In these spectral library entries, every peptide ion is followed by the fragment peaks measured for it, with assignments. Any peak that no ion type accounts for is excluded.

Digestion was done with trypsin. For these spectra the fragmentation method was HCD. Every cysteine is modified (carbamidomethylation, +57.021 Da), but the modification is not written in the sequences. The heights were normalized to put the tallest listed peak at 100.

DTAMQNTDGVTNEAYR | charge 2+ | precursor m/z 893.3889
175.090	4	internal AM-CO
175.118	17	y1+
189.086	3	a2+
199.071	42	b2-H2O+
203.083	3	internal AM
217.081	12	b2+
226.081	5	internal NE-H2O
243.109	4	internal QN
244.092	5	internal NE
260.105	17	internal MQ
270.108	100	b3-H2O+
288.118	68	b3+
338.182	16	y2+
391.164	4	a4+
409.218	30	y3+
419.159	18	b4+
538.263	16	y4+
652.304	21	y5+
675.308	6	y12-H2O++
675.809	7	y12-H2O++ isotope
753.349	71	y6+
852.416	12	y7+
909.440	92	y8+
1024.467	59	y9+
1107.504	6	y10-H2O+
1125.510	50	y10+
1221.544	13	y11-H2O+
1222.539	32	y11-NH3+
1239.564	91	y11+
1349.600	6	y12-H2O+
1350.594	44	y12-NH3+
1367.617	37	y12+
1368.614	41	y12+ isotope
Posterior probability: 0.99

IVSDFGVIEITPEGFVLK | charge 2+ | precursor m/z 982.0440
185.165	38	a2+
213.159	31	b2+
227.102	7	internal PE
260.196	9	y2+
284.123	14	internal PEG
302.134	9	internal VSD
304.166	20	internal FGV
320.124	9	internal DFG
350.134	16	internal SDF
359.266	9	y3+
407.157	19	internal SDFG
415.219	16	b4+
417.252	10	internal FGVI
419.195	6	internal DFGV
431.192	13	internal PEGF
530.262	16	internal PEGFV
544.275	6	b5-H2O+
563.357	20	y5+
591.313	11	a6+
601.300	13	b6-H2O+
619.307	33	b6+
643.349	12	internal PEGFVL
690.382	6	a7+
700.371	9	b7-H2O+
718.381	19	b7+
771.440	5	y7-H2O+
789.450	91	y7+
890.498	53	y8+
1003.586	34	y9+
1114.622	9	y10-H2O+
1132.625	61	y10+
1245.708	100	y11+
1344.778	17	y12+
1401.798	34	y13+
1548.871	8	y14+
Posterior probability: 0.99

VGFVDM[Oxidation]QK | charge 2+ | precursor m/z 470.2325
147.113	67	y1+
157.096	15	b2+
358.210	24	y3-CH4SO+
537.233	37	y4+
572.301	22	y5-CH4SO+
636.304	69	y5+
776.392	69	y7-CH4SO+
840.392	100	y7+
Posterior probability: 0.98